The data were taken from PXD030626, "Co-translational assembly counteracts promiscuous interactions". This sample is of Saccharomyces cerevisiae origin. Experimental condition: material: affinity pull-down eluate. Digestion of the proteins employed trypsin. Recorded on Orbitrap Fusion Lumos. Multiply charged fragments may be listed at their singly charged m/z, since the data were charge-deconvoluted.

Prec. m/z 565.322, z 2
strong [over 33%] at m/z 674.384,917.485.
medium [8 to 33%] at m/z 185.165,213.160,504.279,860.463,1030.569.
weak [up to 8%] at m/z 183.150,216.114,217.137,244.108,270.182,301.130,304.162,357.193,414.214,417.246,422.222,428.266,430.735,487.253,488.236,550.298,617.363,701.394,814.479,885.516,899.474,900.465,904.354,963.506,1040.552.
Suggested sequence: VLGWGLSLER, probability 0.99
Modified residues: none
Molecular formula: C52H84N14O14
Share of listed intensity explained: 93%
Bonds covered: 8 of 9
Protein's organism: Saccharomyces cerevisiae
Neutral mass: 1128.629 Da
Residues whose order the peaks leave open: E9-R10
Fragment ions: y(8) = 917.49 | y(6) = 674.38 | a(2) = 185.17 | y(7) = 860.46 | b(2) = 213.16 | y(9) = 1030.57 | y(4) = 504.28 | b(3) = 270.18 | y(5) = 617.36 | int(GW-CO) = 216.11 | int(GW) = 244.11 | y(8)-H2O = 899.47 | y(7)-NH3++ = 422.22 | y(7)++ = 430.74 | y(8)-NH3 = 900.47 | y(3) = 417.25 | y(2) = 304.16 | int(LGW) = 357.19 | y(4)-NH3 = 487.25 | int(GWG) = 301.13 | int(LGWG) = 414.21